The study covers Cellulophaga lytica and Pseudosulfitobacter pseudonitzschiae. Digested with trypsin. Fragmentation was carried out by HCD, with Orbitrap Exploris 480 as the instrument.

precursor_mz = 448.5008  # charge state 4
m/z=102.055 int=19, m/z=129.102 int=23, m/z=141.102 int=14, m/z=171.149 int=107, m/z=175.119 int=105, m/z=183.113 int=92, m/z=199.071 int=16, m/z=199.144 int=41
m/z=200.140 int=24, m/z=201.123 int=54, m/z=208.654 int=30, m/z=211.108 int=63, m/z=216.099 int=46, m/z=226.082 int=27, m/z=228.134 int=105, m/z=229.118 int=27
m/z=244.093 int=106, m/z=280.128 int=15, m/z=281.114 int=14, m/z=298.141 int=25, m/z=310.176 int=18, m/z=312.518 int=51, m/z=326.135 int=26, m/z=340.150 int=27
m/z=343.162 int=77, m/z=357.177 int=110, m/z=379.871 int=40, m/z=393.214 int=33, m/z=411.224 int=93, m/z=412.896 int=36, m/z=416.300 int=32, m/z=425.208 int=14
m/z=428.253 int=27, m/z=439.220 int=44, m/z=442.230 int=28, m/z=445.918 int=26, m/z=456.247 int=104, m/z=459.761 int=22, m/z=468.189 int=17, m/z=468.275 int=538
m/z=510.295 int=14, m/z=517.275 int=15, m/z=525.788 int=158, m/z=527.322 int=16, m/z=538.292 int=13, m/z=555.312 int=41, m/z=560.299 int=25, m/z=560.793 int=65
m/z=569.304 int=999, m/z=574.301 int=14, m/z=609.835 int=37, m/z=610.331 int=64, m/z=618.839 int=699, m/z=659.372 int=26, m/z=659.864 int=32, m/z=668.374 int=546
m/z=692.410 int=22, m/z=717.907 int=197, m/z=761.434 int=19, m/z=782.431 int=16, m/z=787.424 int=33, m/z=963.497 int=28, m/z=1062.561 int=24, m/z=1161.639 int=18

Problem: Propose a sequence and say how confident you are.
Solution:
  LNEVVVSDSRFELKR [very strong, 99%]

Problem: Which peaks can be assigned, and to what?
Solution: 175.119 -> y1, 416.300 -> y3, 208.654 -> y3^2+, 692.410 -> y5, 468.275 -> y7^2+, 312.518 -> y7^3+, 525.788 -> y8^2+, 569.304 -> y9^2+, 379.871 -> y9^3+, 618.839 -> y10^2+, 412.896 -> y10^3+, 668.374 -> y11^2+, 445.918 -> y11^3+, 717.907 -> y12^2+, 782.431 -> y13^2+, 228.134 -> b2, 357.177 -> b3, 456.247 -> b4, 555.312 -> b5, 459.761 -> y7-17^2+, 517.275 -> y8-17^2+, 560.299 -> y9-18^2+, 560.793 -> y9-17^2+, 609.835 -> y10-18^2+, 610.331 -> y10-17^2+, 659.372 -> y11-18^2+, 659.864 -> y11-17^2+, 211.108 -> b2-17, 340.150 -> b3-17, 439.220 -> b4-17, 538.292 -> b5-17, 200.140 -> a2, 428.253 -> a4, 527.322 -> a5, 171.149 -> int(VV-28), 199.144 -> int(VV), 201.123 -> int(EV-28), 216.099 -> int(NE-28), 226.082 -> int(NE-18), 229.118 -> int(EV), 244.093 -> int(NE), 343.162 -> int(NEV), 442.230 -> int(NEVV), 102.055 -> imm E

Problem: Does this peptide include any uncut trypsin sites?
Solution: n = 2; after R10 and K14.

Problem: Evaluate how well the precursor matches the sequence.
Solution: theoretical_mz=448.4994; error=+3.0 ppm.